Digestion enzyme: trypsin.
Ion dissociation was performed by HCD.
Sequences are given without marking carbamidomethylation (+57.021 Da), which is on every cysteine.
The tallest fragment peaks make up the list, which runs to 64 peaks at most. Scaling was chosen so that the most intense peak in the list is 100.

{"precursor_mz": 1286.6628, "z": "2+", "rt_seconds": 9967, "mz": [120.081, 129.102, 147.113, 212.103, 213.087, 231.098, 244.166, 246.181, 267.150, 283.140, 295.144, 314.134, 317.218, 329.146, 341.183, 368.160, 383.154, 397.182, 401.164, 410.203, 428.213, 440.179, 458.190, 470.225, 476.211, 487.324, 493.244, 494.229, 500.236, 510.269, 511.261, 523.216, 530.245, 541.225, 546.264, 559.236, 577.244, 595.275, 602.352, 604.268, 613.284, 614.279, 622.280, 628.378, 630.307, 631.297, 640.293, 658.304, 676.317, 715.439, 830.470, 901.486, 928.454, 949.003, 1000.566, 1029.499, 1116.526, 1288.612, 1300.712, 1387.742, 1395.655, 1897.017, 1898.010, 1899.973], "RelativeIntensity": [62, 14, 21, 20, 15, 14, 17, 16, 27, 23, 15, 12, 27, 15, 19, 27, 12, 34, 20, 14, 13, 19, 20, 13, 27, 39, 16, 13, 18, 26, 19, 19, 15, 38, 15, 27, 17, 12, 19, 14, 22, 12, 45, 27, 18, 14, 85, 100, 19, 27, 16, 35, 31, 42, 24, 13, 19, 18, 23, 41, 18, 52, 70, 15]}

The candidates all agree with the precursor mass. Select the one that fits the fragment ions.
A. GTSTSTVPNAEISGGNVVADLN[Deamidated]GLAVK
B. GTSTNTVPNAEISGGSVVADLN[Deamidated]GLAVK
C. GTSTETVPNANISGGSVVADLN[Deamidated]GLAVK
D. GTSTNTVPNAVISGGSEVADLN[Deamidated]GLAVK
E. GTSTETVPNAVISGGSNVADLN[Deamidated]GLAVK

C

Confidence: almost certain, 99%
Peaks accounted for: 147.113: y1, 246.181: y2, 317.218: y3, 487.324: y5, 602.352: y6, 715.439: y7, 830.470: y8, 901.486: y9, 1000.566: y10, 1300.712: y14, 1387.742: y15, 1897.017: y20, 949.003: y20^2+, 577.244: b6, 676.317: b7, 129.102: y1-H2O, 329.146: b4-H2O, 458.190: b5-H2O, 559.236: b6-H2O, 658.304: b7-H2O, 283.140: PNA internal, 397.182: PNAN internal, 401.164: DLN[Deamidated]G internal, 510.269: PNANI internal, 1898.010: y20 isotope